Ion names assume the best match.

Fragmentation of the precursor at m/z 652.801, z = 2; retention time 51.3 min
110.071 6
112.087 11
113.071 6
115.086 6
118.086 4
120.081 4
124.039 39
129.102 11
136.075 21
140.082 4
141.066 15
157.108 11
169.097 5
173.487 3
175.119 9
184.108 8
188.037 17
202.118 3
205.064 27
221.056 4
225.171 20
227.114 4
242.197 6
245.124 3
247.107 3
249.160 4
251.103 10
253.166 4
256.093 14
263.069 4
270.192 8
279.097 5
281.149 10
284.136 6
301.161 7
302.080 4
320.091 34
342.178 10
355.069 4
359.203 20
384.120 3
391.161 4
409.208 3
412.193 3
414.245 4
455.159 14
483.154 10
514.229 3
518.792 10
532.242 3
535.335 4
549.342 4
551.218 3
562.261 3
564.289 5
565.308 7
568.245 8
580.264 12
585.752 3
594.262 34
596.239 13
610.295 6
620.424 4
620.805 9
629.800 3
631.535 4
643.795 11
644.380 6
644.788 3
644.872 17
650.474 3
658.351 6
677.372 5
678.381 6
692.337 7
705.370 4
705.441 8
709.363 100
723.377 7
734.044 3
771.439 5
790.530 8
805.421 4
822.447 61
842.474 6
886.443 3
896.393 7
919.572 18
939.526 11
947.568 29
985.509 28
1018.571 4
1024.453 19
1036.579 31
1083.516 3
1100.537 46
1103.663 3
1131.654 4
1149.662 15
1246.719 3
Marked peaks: y1+ 118.086, y2+ 281.149, y3+ 409.208, y4+ 565.308, y6+ 709.363, y7+ 822.447, y8+ 985.509, y9+ 1100.537, b2+ 205.064, b3+ 320.091, b4+ 483.154, b5+ 596.239, b8+ 896.393, b9+ 1024.453, b10++ 594.262, y6-NH3+ 692.337, y7-NH3+ 805.421, y9-NH3+ 1083.516, b2-CH4SO+ 141.066, b3-CH4SO+ 256.093, b3-H2O+ 302.080, b5-CH4SO+ 532.242, b10-NH3++ 585.752, a4+ 455.159, a5+ 568.245, parent-CH4SO++ 620.805, parent-H2O++ 643.795, int(DY-CO) 251.103, int(M[Oxidation]D) 263.069, int(DY) 279.097, int(GSR) 301.161, int(LGSR) 414.245, Imm-R-NH3 112.087, Imm-Y 136.075
Putative peptide: GM[Oxidation]DYLGSRQYV [0.99]
Mods: oxidation on M2 | Elemental formula: C56H85N15O19S | Explained intensity: 52% | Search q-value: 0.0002 | Source protein: Tyrosine-protein kinase JAK1 (JAK1, P23458) | Position in protein: 990-1000

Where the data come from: organism=Homo sapiens. The study characterises the HLA class I immunopeptidome of an Ewing sarcoma cell line expressing HLA-A*02:01 to find presented epitopes of the tumour-associated antigen LOXHD1. Cells were analysed before and after interferon gamma exposure, and the eluted peptides were fractionated into pools before LC-MS. Experimental condition: run type: fraction series; strain: SK-N-MC expressing HLA-A*02:01; material: cells; health: Ewing sarcoma; treatment: interferon gamma; dose: 100 IU/mL; time: 24 h; extract: HLA class I peptides (bb7.2 immunoprecipitation); fraction: 9. No protease digestion was performed before the peptides were measured. Tandem mass spectra were obtained on Orbitrap Fusion by means of HCD fragmentation.